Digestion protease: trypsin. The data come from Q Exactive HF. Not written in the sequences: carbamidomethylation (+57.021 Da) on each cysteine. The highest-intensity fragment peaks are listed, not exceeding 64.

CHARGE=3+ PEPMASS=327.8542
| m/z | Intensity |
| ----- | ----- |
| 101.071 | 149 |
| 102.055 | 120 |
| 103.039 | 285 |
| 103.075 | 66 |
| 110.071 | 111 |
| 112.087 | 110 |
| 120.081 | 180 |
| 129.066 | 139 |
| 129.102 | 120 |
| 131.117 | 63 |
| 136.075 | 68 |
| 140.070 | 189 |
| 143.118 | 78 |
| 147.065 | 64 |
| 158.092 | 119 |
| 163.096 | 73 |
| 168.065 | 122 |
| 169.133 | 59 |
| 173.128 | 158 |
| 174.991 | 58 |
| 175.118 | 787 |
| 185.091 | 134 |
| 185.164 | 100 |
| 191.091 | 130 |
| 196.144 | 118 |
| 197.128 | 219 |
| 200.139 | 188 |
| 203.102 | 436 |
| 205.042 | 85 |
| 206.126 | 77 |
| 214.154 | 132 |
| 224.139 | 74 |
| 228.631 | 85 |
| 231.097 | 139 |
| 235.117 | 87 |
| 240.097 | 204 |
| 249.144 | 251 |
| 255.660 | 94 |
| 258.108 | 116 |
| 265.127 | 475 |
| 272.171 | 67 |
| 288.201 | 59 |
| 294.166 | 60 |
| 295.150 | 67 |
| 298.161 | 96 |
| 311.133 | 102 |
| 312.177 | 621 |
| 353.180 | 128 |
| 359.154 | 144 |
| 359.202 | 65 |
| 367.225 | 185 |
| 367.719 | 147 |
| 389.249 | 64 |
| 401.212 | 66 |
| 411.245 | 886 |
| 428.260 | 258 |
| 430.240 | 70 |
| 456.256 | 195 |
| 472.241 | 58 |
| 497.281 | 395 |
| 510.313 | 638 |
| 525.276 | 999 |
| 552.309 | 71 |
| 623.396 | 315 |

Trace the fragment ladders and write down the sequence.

Precursor m/z 327.8542 at 3+ works out to 980.541 Da neutral mass.

y ladder, read from the C-terminal end, beginning with water plus a proton (19.018):
y1 175.118: +156.100 = R
y2 312.177: +137.059 = H
y3 411.245: +99.068 = V
y4 510.313: +99.068 = V
y5 623.396: +113.083 = L/I
Gap between the last y ion and the whole peptide (MH+): 358.15 = a gap, left open

b series, read from the N-terminus, beginning at a proton (1.007):
b(n) 359.154: +358.147 = a gap, left open
b(n) 472.241: +113.087 = L/I

Together the steps give {358.147}LVVHR, with each open stretch written as its mass. Read L as L or I.

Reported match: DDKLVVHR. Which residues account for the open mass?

DDK accounts for the 358.147 gap (calc. 358.149).
Total: 980.540 Da calculated, 980.541 Da from the precursor.

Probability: 0.99
Peak annotations: 110.07 [immonium H] | 112.09 [immonium R-17] | 158.09 [y1-17] | 175.12 [y1] | 206.13 [y3^2] | 255.66 [y4^2] | 294.17 [y2-18] | 295.15 [y2-17] | 312.18 [y2] | 359.15 [b3] | 411.25 [y3] | 472.24 [b4] | 510.31 [y4] | 623.40 [y5]